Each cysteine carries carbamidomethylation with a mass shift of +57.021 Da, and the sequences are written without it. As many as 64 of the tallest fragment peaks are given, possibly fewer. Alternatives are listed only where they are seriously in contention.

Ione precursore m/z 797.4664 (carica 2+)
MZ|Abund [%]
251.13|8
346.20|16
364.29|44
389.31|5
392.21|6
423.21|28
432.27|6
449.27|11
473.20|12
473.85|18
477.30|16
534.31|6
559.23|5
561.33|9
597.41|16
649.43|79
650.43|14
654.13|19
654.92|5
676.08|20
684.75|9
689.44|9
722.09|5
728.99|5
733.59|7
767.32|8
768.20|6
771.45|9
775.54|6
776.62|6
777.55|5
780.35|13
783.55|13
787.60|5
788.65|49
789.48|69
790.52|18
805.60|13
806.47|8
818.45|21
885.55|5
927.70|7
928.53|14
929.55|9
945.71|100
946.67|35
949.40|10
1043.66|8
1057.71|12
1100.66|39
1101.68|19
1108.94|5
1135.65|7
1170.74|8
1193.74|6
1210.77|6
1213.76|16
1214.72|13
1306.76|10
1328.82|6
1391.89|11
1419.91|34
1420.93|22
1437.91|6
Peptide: LIHLGDRPYQLLR (confidence 99%)
Formula: C73H120N22O18 | Explained intensity: 70% | Bonds covered: 9 of 12 | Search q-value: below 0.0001
Explained peaks: 346.20 -> b3-H2O; 364.29 -> b3; 477.30 -> b4; 534.31 -> b5; 597.41 -> b10 2+; 649.43 -> b6; 650.43 -> b6 isotope; 654.13 -> b11 2+; 684.75 -> y11 2+; 787.60 -> b7-H2O; 788.65 -> prec-H2O 2+; 789.48 -> y6; 790.52 -> y6 isotope; 805.60 -> b7; 806.47 -> b7 isotope; 885.55 -> b8-NH3; 927.70 -> y7-H2O; 928.53 -> y7-NH3; 929.55 -> y7-NH3 isotope; 945.71 -> y7; 946.67 -> y7 isotope; 1043.66 -> y8-NH3; 1100.66 -> y9-NH3; 1101.68 -> y9-NH3 isotope; 1193.74 -> b10; 1213.76 -> y10-NH3; 1214.72 -> y10-NH3 isotope; 1306.76 -> b11; 1391.89 -> a12; 1419.91 -> b12; 1420.93 -> b12 isotope

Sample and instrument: Species sampled: Cutibacterium granulosum DSM 20700. enzyme=trypsin. Instrument and fragmentation method: Orbitrap Fusion Lumos, CID. Fragment tolerance: 0.5 m/z.